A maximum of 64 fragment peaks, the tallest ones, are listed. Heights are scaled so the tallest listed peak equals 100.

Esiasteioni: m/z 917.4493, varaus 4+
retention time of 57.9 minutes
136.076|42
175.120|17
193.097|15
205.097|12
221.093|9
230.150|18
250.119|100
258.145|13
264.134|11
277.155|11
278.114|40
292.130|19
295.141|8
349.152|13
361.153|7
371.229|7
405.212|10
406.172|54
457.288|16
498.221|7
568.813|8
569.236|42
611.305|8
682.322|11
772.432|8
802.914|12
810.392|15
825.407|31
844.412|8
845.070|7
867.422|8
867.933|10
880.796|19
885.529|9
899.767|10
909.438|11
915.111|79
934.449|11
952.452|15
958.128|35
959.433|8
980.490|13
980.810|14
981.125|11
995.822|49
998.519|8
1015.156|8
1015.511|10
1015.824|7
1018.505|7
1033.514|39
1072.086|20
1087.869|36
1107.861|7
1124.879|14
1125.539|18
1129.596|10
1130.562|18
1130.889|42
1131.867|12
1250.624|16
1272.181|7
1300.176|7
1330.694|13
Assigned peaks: imm Y = 136.076, y1 = 175.120, a2 = 250.119, internal YQ-CO = 264.134, internal YL = 277.155, b2 = 278.114, internal YQ = 292.130, internal QYL = 405.212, b3 = 406.172, b4 = 569.236, b5 = 682.322, y6-H2O = 772.432, y13 2+ = 802.914, y19 3+ = 825.407, y14 2+ = 867.422, y22 3+ = 915.111, y23 3+ = 958.128, y24 3+ = 995.822, y8-NH3 = 998.519, y25 3+ = 1033.514, y26 3+ = 1087.869, y27 3+ = 1130.562, y27 3+ isotope = 1130.889
Best hit: (cam)-GYQYLLEPGDFRHWNEWGAFQPQMQSLRR
Confidence: doubtful, 35%
Lower-ranked matches: -

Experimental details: The sample analysed here came from Homo sapiens. Lens regions homogenized and split into water-soluble, urea-soluble and urea-insoluble fractions; reduced, alkylated, trypsin-digested, STAGE-tip cleaned; nanoLC C18 90-min gradient, Q Exactive Plus, data-dependent HCD MS/MS. The sample: material: lens fiber cells; extract: urea-insoluble fraction; lens region: outer nucleus. The sample was digested using trypsin. Fragmentation was done with HCD.